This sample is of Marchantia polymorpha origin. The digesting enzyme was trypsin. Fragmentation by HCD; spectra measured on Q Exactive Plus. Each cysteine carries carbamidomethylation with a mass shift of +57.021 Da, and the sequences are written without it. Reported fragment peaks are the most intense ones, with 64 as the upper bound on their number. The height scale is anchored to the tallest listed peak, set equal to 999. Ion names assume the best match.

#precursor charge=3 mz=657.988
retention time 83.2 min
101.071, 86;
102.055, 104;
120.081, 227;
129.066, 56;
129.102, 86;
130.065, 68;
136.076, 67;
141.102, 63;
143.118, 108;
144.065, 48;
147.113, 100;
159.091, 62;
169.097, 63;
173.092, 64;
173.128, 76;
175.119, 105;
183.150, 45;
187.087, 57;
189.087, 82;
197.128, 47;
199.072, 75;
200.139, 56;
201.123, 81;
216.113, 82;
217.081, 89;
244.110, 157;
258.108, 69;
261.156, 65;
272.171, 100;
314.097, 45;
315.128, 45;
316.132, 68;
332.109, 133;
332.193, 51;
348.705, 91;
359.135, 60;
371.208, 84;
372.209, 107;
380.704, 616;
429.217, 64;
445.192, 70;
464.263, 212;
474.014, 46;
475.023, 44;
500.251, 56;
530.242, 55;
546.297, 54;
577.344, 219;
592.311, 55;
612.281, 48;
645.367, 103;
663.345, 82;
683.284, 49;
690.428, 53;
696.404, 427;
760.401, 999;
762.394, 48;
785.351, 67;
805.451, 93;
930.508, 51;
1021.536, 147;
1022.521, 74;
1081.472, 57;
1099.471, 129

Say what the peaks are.
  147.113 y1
  261.156 y3
  332.193 y4
  592.311 y6
  663.345 y7
  760.401 y8
  380.704 y8++
  930.508 y10
  244.110 b2
  359.135 b3
  785.351 b7
  1099.471 b11
  129.102 y1-H2O
  696.404 y8-CH4SO
  348.705 y8-CH4SO++
  1081.472 b11-H2O
  216.113 a2
  258.108 int GAE
  315.128 int GAEG
  316.132 int PAM(+15.99)
  429.217 int IPAM(+15.99)
  500.251 int PAM(+15.99)LA
  101.071 Q immonium
  102.055 E immonium
  159.091 W immonium

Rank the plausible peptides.
  GWDQGIQGAEGIPAM(+15.99)LAGGK (confidence 0.90)

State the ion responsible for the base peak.
Identity of m/z 760.401: y8 - the last 8 residues (PAMLAGGK), charge 1+.